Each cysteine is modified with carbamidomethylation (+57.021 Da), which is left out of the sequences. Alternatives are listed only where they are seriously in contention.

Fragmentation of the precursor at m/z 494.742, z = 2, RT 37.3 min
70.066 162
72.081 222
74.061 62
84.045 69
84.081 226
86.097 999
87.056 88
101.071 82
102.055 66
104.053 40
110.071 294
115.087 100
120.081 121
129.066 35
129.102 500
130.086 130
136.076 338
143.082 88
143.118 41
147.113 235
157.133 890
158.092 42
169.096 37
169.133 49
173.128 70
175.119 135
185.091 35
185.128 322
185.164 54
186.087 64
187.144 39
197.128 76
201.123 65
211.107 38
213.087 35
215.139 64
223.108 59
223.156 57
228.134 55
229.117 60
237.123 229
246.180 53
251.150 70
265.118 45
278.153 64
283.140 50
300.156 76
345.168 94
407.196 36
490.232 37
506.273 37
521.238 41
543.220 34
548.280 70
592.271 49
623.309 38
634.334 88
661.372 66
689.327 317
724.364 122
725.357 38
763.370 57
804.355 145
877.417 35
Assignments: 147.113 -> y1+; 407.196 -> y3+; 521.238 -> y4+; 592.271 -> y5+; 689.327 -> y6+; 345.168 -> y6++; 804.355 -> y7+; 185.128 -> b2+; 300.156 -> b3+; 129.102 -> y1-H2O+; 130.086 -> y1-NH3+; 157.133 -> a2+; 158.092 -> AN-CO internal; 169.096 -> PA internal; 185.091 -> DP-CO internal; 186.087 -> AN internal; 201.123 -> ID-CO internal; 213.087 -> DP internal; 229.117 -> ID internal; 283.140 -> PAN internal; 543.220 -> PANME internal; 70.066 -> imm P; 84.045 -> imm E-H2O; 84.081 -> imm K-NH3; 86.097 -> imm L/I; 87.056 -> imm N; 102.055 -> imm E; 104.053 -> imm M
Proposed peptides:
1. AIDPANMEK	0.98
Monoisotopic mass: 987.4695 Da | Explained intensity: 61% | Bond coverage: 6 of 8 | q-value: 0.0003 | Order not fixed by the main ion series: A1-I2, M7-E8

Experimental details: The protease here was trypsin.